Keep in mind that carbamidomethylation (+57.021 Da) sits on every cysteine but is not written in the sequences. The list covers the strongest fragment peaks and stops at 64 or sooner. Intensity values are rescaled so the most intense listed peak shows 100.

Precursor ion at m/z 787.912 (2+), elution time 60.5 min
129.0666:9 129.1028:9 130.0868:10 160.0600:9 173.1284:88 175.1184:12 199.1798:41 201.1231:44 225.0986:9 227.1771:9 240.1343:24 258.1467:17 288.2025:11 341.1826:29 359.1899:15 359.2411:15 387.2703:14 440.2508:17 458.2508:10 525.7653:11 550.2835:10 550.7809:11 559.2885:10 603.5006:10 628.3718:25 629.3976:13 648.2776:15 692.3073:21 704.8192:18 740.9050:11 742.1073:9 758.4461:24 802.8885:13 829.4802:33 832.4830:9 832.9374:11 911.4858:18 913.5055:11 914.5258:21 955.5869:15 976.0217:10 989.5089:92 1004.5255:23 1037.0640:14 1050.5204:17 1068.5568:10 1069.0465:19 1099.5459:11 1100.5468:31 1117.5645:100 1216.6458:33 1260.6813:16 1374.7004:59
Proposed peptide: TVGTVQCAEEIVLR (prob. 99%)
Modified residues: only the fixed ones | Formula: C66H115N19O23S | Theoretical neutral mass: 1573.8134 Da | Bonds covered: 11 of 13 | Protein: DNA, SC009 (AO090009000144, Q2UUW6) | Position in protein: 178-191 | Protein's organism: Aspergillus oryzae | Neutral mass: 1573.809 Da | Cleavage: one end was not made by the enzyme | Order not shown by the fragments: T1-V2, E10-I11
Interpreted peaks: 175.1184 y1 | 288.2025 y2 | 387.2703 y3 | 629.3976 y5 | 758.4461 y6 | 829.4802 y7 | 989.5089 y8 | 1117.5645 y9 | 559.2885 y9^2+ | 1216.6458 y10 | 1374.7004 y12 | 201.1231 b2 | 258.1467 b3 | 359.1899 b4 | 1099.5459 y9-H2O | 1100.5468 y9-NH3 | 550.2835 y9-H2O^2+ | 550.7809 y9-NH3^2+ | 240.1343 b3-H2O | 341.1826 b4-H2O | 440.2508 b5-H2O | 173.1284 a2

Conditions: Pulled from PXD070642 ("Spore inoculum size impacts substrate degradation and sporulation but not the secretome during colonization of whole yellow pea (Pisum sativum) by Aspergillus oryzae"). The study's record names Lathyrus oleraceus and Aspergillus oryzae RIB40. Experimental condition: material: aqueous extract of colonized pea; time: 7 days; medium: whole yellow pea (solid-state fermentation). For digestion, trypsin was used. Instrument = Orbitrap Exploris 480.